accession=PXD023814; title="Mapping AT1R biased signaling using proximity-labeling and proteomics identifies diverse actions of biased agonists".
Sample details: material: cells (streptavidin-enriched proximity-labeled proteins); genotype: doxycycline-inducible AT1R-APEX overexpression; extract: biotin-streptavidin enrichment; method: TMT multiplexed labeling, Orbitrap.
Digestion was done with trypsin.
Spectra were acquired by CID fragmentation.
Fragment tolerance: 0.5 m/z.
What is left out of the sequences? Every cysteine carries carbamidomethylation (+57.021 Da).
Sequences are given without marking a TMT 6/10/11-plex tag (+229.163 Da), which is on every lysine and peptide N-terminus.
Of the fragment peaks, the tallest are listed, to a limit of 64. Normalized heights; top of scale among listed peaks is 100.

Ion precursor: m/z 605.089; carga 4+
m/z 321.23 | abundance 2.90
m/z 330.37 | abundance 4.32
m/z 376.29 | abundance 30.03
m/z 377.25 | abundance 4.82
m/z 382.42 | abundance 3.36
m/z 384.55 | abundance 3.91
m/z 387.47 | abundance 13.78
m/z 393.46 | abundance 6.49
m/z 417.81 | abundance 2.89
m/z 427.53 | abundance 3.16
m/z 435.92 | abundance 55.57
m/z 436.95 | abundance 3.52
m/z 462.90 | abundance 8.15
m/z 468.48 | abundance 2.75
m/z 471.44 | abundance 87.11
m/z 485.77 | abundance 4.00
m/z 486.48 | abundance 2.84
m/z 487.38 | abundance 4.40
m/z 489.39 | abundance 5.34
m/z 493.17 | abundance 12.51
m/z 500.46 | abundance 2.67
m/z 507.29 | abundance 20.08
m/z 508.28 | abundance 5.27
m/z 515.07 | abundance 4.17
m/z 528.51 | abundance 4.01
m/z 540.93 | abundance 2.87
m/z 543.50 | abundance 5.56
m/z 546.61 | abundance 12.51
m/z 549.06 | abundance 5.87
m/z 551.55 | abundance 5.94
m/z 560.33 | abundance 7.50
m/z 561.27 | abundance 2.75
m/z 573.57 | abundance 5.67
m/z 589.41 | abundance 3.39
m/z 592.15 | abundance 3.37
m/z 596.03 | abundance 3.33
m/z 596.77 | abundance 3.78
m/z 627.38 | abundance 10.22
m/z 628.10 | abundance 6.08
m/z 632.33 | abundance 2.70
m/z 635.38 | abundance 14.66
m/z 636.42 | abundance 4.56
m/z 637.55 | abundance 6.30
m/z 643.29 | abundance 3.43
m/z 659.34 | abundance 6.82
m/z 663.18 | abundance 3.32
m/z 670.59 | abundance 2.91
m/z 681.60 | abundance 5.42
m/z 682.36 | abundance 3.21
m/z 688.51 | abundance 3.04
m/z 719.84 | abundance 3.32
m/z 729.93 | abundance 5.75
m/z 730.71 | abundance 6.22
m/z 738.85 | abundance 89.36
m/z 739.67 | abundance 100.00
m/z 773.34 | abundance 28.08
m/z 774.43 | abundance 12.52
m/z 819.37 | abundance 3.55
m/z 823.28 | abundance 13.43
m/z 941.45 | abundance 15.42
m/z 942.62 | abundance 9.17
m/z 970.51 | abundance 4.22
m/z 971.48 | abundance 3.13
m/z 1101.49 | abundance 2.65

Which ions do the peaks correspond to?
y(1) +K = 376.29; y(2) +M = 507.29; y(3) +Q = 635.38; y(11)^2+ = 738.85; y(13)^2+ +PA = 823.28; b(4) = 659.34; b(5) +N = 773.34; b(5)^2+ = 387.47; b(6)^2+ +P = 435.92; b(7) +A = 941.45; b(7)^2+ = 471.44; y(1) isotope = 377.25; y(2) isotope = 508.28; y(3) isotope = 636.42; b(7) isotope = 942.62

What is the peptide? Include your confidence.
1. TQSLNPAPFSPLTAQQMK (99%)

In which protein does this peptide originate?
Afadin (AFDN, P55196), residues 1446 to 1463.

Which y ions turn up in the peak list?
y1, y2, y3, y11 and y13.

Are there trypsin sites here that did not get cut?
None present.

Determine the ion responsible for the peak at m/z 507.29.
Assignment for m/z 507.29: y(2), i.e. the last 2 residues (MK), charge 1+.